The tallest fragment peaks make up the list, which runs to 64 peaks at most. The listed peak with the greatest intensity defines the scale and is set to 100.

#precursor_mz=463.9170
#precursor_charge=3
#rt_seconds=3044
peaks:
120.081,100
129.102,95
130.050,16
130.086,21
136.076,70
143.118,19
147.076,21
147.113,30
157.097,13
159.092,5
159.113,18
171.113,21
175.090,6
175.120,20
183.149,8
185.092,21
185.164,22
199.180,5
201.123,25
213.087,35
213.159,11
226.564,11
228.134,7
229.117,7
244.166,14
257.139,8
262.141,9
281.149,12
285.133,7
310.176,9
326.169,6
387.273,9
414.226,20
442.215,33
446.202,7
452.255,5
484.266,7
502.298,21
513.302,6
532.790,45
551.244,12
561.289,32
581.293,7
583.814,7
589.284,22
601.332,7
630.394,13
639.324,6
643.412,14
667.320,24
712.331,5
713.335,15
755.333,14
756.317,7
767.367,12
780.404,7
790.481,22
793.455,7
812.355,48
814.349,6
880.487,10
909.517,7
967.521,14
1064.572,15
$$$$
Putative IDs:
- PDIPSSYKDVIR | 99%
Mods: none
Monoisotopic mass: 1388.7300 Da
Mass error: -0.6 ppm
Explained intensity: 25%
Bond coverage: 9 of 11
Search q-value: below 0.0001
Protein match: ABC-type dipeptide transport system, periplasmic component (Ferpe_1837, H9UEE5)
Protein positions: 132-143
Observed mass: 1388.729 Da
Specificity: one end was not made by the enzyme
Order not shown by the fragments: P1-D2, V10-I11
Peak identities:
136.076 imm. Y
175.120 y1
185.092 a2
213.087 b2
326.169 b3
387.273 y3
484.266 y8²⁺
502.298 y4
532.790 y9²⁺
630.394 y5
793.455 y6
880.487 y7
967.521 y8
1064.572 y9

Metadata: This sample is of Fervidobacterium pennivorans DSM 9078 origin. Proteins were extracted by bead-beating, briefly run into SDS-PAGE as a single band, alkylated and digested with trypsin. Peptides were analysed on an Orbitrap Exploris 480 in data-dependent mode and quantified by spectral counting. The sample: strain: DSM 9078; genome: CP003260. Proteolytic enzyme: trypsin. The instrument used was Orbitrap Exploris 480.